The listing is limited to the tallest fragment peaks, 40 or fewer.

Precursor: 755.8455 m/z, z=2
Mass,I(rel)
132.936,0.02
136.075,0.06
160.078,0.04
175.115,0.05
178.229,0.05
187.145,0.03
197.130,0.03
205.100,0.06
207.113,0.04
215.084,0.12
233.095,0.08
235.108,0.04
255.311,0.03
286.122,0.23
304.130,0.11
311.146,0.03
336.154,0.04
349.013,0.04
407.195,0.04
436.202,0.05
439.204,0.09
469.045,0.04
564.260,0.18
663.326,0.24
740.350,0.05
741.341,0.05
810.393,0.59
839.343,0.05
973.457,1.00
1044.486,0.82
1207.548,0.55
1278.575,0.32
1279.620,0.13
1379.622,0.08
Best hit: MTAYAYFVQTC(+57.02)R
Confidence: 0.99
Also possible: none in contention
Mods: carbamidomethylation on C11
Intensity explained: 86%
Bond coverage: 10 of 11
Order not fixed by the main ion series: T10-C11
Identified fragments:
136.075: imm(Y)
175.115: y(1)
205.100: a(2)
207.113: int(AY-CO)
215.084: b(2)-H2O
233.095: b(2)
235.108: int(AY)
286.122: b(3)-H2O
304.130: b(3)
336.154: int(TAY)
436.202: y(3)
564.260: y(4)
663.326: y(5)
810.393: y(6)
973.457: y(7)
1044.486: y(8)
1207.548: y(9)
1278.575: y(10)
1379.622: y(11)

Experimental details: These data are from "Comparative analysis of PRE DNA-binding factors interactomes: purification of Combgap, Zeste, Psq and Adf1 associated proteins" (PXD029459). Species: Drosophila melanogaster. Experimental condition: strain: S2 cells; material: nuclear extract; extract: immunoprecipitation eluate. The proteins were cleaved with trypsin. Instrument: Orbitrap Fusion Lumos.